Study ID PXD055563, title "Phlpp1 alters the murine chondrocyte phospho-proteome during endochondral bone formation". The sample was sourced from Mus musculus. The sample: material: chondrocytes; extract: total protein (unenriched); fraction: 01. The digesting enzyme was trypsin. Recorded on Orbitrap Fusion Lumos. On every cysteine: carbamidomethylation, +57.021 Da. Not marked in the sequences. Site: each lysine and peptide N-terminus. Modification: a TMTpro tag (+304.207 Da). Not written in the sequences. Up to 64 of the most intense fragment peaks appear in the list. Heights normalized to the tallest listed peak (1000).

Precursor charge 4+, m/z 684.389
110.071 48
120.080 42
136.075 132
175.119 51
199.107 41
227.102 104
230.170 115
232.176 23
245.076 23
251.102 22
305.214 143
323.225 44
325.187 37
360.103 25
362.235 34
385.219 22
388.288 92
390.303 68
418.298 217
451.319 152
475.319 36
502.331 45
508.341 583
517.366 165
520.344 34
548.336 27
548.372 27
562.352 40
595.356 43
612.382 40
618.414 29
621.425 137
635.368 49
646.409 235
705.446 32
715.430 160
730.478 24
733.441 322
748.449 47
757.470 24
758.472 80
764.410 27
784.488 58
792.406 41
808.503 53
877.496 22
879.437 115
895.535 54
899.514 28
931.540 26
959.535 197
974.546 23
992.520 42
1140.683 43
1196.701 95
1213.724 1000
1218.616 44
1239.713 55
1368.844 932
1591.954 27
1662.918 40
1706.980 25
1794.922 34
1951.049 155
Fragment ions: {"451.319": "y1 +K", "508.341": "y2 +G", "621.425": "y3 +L", "784.488": "y4 +Y", "899.514": "y5 +D", "1662.918": "y9", "418.298": "b1 +I", "517.366": "b2 +V", "646.409": "b3 +E", "733.441": "b4 +S", "959.535": "b6 +PE", "1591.954": "b9 +LSK", "1706.980": "b10 +D", "1951.049": "b12 +ED", "715.430": "b4-H2O", "390.303": "a1", "618.414": "a3", "705.446": "a4", "931.540": "a6", "199.107": "int PE-CO", "227.102": "int PE", "245.076": "int DE", "360.103": "int DED", "502.331": "int SK-H2O", "520.344": "int SK", "548.336": "int KD", "635.368": "int SKD", "748.449": "int LSKD", "764.410": "int SKDE", "792.406": "int KDED", "974.546": "int PELSKD", "136.075": "imm(Y)", "305.214": "tag ion"}
Peptide call: IVESPELSKDEDYLGK
Estimated confidence: confident
Could also be: -
Formula: C104[13C]21H203N21[15N]6O39; Monoisotopic mass: 2733.5258 Da; Bonds covered: 13 of 15; Order taken from the database: P5-E6, S8-K9